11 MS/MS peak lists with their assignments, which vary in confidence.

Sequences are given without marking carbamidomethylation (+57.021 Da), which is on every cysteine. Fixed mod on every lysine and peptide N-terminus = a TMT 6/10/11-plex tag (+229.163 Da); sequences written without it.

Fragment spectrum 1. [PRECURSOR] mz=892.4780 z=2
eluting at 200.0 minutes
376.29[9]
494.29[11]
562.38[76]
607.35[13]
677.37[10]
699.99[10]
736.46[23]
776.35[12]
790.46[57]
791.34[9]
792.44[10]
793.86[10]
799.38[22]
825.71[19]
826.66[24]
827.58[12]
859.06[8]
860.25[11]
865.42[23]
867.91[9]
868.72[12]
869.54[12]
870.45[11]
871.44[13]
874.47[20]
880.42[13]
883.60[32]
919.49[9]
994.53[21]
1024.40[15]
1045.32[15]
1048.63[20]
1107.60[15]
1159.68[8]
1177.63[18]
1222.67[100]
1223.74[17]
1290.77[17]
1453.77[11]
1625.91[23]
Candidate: TYLEEELDKW
P(correct): 99%
Assignments:
1222.67 → b8
562.38 → y2
790.46 → y4
883.60 → precursor-H2O++
865.42 → b5
736.46 → b4
994.53 → b6
1048.63 → y6
1177.63 → y7
1223.74 → b8 13C
1290.77 → y8
1107.60 → b7
607.35 → b3
1453.77 → y9
494.29 → b2
677.37 → y3
919.49 → y5
791.34 → y4 13C
1159.68 → y7-H2O

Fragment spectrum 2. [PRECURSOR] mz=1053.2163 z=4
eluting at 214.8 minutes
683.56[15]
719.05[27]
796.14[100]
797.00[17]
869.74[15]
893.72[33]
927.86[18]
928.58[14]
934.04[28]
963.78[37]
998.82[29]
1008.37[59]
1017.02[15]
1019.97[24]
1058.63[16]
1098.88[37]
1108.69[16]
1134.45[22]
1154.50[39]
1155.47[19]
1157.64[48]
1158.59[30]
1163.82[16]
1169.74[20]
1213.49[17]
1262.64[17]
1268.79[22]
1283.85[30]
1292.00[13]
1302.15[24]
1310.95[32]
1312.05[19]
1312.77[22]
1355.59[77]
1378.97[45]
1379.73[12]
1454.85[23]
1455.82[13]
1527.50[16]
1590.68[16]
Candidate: LGLGIDEDDPTVDDTSAAVTEEM(ox)PPLEGDDDTSRMEE
P(correct): 90%
Assignments:
796.14 → y14++
1355.59 → b11
1008.37 → b18++
1157.64 → b9
1378.97 → y25++
1154.50 → y10
1098.88 → y19++
893.72 → b15++
1310.95 → b23++
1158.59 → b9 13C
934.04 → y16++
1454.85 → b12
1134.45 → y20++
1169.74 → y21++
1155.47 → y10 13C
1213.49 → y22++
1527.50 → y28++
1163.82 → b21-H2O++
1590.68 → y14
869.74 → y15++
683.56 → b5
1455.82 → b12 13C

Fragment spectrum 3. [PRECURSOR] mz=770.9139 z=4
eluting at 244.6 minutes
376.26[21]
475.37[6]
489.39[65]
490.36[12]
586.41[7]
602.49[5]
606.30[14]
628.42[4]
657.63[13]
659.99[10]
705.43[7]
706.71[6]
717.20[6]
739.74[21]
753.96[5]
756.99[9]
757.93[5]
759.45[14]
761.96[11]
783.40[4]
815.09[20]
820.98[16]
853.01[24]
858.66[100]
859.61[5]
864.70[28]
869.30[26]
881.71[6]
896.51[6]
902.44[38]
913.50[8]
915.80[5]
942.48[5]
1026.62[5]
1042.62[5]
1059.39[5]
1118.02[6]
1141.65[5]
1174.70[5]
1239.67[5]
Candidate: NFDPPIEEFNDPYQQLVTTLIK at M+1
P(correct): 90%
Assignments:
489.39 → y2
376.26 → y1
606.30 → b3
490.36 → y2 13C
659.99 → b9++
913.50 → b6
896.51 → b6-NH3
881.71 → y13++
602.49 → y3
1042.62 → b7
1239.67 → b19++
783.40 → b5-NH3

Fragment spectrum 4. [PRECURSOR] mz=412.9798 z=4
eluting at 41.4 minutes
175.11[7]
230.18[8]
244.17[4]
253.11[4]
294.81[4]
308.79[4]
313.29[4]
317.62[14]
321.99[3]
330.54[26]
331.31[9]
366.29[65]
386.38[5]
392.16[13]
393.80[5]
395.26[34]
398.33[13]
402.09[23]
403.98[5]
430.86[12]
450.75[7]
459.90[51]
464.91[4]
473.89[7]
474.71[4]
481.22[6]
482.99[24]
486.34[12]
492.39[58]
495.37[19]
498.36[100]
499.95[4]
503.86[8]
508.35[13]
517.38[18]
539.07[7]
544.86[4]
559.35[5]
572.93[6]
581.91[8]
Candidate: TREN(deam)EEQKR
P(correct): 99%
Assignments:
366.29 → b4++
492.39 → b8+++
459.90 → y5++
395.26 → y4++
495.37 → b6++
517.38 → y6++
508.35 → y6-H2O++
430.86 → b5++
581.91 → y7++
175.11 → y1
559.35 → b7++

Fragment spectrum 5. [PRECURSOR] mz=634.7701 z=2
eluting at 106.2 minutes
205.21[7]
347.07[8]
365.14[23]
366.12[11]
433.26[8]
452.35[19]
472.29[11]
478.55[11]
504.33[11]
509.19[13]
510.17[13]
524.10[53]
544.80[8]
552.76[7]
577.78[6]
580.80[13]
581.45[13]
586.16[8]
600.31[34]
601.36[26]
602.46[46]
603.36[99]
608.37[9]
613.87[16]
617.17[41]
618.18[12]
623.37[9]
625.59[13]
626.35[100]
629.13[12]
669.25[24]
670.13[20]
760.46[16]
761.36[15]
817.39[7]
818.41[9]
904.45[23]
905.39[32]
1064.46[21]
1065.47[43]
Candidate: NQGACGSCW
P(correct): 99%
Assignments:
600.31 → b4
669.25 → y5
365.14 → y2
904.45 → b7
1064.46 → b8
452.35 → y3
760.46 → b5
509.19 → y4
472.29 → b2
347.07 → y2-H2O
205.21 → y1
817.39 → b6

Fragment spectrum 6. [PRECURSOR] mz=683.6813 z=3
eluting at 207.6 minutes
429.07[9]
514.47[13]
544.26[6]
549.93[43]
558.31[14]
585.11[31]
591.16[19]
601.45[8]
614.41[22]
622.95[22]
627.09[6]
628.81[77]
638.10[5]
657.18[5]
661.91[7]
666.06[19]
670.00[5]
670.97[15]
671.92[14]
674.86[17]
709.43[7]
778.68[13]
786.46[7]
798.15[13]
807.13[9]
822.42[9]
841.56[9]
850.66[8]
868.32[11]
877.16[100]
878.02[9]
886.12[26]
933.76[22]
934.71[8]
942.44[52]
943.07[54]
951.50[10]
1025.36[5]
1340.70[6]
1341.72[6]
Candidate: LSQPEDQAEINTGSALF
P(correct): 90%
Assignments:
877.16 → b15-H2O++
942.44 → b16++
549.93 → b8++
886.12 → b15++
614.41 → b9++
933.76 → b16-H2O++
670.97 → b10++
558.31 → b3
798.15 → b13-H2O++
778.68 → b12++
514.47 → b7++
951.50 → y9
841.56 → b14-H2O++
807.13 → b13++
822.42 → y8
850.66 → b14++
709.43 → y7
661.91 → b10-H2O++
1340.70 → b10

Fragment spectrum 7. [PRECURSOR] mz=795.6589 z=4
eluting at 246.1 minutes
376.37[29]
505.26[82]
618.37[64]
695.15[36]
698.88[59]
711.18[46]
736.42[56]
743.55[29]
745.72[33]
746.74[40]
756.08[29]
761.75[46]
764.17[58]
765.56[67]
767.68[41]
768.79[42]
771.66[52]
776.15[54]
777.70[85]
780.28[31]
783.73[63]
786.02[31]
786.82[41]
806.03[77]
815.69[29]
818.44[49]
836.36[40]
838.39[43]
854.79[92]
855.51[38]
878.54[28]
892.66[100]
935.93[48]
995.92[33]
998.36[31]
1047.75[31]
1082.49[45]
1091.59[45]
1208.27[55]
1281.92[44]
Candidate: AIN(deam)GQHSLFCLGFGFDVSYAFLEK
P(correct): 70%
Assignments:
854.79 → y13++
505.26 → y2
765.56 → y4
618.37 → y3
736.42 → b11++
1208.27 → b20++
1281.92 → b21++
838.39 → b13++
836.36 → y5
998.36 → b16++
1047.75 → b17++
756.08 → b12-H2O++
376.37 → y1
878.54 → y21-H2O+++

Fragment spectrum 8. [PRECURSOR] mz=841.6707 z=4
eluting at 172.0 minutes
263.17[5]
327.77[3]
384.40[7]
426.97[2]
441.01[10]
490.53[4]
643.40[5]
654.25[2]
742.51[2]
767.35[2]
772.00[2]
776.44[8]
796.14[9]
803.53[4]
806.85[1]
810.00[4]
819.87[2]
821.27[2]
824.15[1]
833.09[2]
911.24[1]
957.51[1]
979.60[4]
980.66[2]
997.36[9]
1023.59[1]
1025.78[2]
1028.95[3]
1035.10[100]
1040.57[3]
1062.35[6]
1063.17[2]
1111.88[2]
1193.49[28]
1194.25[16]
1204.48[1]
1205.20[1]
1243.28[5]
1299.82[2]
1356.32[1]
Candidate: GHTEIIVPQLTESYNSHRDPPEEEIPF
P(correct): 90%
Assignments:
1193.49 → y20++
441.01 → b6++
796.14 → y20+++
384.40 → b5++
263.17 → y2
490.53 → b7++
979.60 → b7
327.77 → b4++
980.66 → b7 13C

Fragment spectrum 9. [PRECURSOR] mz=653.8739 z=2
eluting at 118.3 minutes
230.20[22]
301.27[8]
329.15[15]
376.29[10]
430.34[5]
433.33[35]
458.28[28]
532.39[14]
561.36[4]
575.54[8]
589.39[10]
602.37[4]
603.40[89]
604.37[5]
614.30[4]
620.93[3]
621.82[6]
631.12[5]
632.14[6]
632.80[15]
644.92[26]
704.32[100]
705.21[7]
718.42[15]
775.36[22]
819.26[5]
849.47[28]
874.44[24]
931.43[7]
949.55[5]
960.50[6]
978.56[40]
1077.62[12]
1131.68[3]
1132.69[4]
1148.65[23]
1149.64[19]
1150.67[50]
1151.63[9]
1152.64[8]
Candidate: VEMDAVGK
P(correct): 99%
Assignments:
704.32 → b4
603.40 → y4
978.56 → y7
433.33 → y2
458.28 → b2
849.47 → y6
644.92 → precursor-H2O++
874.44 → b6
775.36 → b5
329.15 → b1
718.42 → y5
532.39 → y3
376.29 → y1
589.39 → b3
301.27 → a1
931.43 → b7
705.21 → b4 13C
960.50 → y7-H2O
604.37 → y4 13C
430.34 → a2
561.36 → a3

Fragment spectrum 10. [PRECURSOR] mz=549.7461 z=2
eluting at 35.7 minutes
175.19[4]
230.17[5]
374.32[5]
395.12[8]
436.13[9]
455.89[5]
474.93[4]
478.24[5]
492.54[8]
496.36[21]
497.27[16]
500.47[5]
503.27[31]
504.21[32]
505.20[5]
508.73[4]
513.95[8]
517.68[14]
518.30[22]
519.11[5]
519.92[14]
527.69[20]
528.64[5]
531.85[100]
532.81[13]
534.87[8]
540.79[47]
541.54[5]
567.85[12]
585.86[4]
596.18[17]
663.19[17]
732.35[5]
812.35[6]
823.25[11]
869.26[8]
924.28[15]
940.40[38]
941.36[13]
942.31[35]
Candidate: GSECCTR
P(correct): 99%
Assignments:
540.79 → precursor-H2O++
503.27 → b3
596.18 → y4
663.19 → b4
924.28 → b6
823.25 → b5
436.13 → y3
812.35 → y6
374.32 → b2
175.19 → y1

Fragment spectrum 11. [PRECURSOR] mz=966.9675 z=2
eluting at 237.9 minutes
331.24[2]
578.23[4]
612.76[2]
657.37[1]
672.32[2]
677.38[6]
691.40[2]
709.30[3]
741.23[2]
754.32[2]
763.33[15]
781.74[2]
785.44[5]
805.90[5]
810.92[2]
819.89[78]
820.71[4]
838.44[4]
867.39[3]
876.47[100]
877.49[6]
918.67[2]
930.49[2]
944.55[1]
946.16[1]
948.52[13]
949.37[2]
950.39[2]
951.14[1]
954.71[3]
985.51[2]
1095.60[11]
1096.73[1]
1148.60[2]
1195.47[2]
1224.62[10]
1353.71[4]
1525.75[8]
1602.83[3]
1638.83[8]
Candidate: TPDELYFEEGDIIY
P(correct): 99%
Assignments:
948.52 → b6
1095.60 → b7
1224.62 → b8
1638.83 → b12
1525.75 → b11
785.44 → b5
1353.71 → b9
838.44 → y7
1602.83 → y13
709.30 → y6
985.51 → y8
949.37 → b6 13C
691.40 → y6-H2O
930.49 → b6-H2O
331.24 → b1
1096.73 → b7 13C

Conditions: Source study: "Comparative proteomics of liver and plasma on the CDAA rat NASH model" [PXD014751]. Biological source: Rattus norvegicus. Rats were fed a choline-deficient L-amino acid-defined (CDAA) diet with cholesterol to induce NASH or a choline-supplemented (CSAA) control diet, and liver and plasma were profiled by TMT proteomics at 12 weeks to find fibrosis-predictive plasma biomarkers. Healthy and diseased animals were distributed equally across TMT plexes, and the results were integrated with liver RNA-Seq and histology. Recorded for this sample: strain: Han Wistar (RjHan:WI); time: 12 weeks on diet; diet: CDAA and CSAA animals mixed in one TMT plex. Digestion: trypsin. Instrument = Orbitrap Fusion Lumos; fragmentation = CID. The fragment scans are low resolution (about ±0.5 m/z).